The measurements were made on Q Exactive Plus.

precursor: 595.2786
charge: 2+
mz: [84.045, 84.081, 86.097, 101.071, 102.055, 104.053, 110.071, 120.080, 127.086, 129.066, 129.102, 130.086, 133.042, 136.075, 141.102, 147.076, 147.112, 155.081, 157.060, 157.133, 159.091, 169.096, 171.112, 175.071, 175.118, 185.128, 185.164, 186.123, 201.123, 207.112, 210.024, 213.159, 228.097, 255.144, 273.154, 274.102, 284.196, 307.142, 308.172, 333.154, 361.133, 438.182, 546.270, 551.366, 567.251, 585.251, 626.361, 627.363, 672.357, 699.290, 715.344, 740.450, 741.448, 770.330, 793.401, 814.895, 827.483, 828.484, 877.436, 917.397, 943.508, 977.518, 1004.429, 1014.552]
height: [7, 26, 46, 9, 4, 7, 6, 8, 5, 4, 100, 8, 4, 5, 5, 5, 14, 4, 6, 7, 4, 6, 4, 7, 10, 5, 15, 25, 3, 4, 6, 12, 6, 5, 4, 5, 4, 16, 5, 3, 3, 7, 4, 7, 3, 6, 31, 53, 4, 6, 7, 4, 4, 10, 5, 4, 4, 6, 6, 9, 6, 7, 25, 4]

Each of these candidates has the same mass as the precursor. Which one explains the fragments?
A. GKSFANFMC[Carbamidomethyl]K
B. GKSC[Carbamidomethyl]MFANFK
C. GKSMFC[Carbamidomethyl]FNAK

Answer: A, GKSFANFMC[Carbamidomethyl]K. The number of matched b and y ions is 10 for A, 5 for B and 5 for C.

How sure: firm, 99%
Interpreted peaks: 84.081 imm. K-17, 104.053 imm. M, 120.080 imm. F, 129.102 y1-18, 130.086 y1-17, 133.042 imm. C(cam), 147.112 y1, 169.096 b2-17, 186.123 b2, 255.144 b3-18, 273.154 b3, 307.142 y2, 333.154 internal FAN, 438.182 y3, 585.251 y4, 699.290 y5, 770.330 y6, 917.397 y7, 1004.429 y8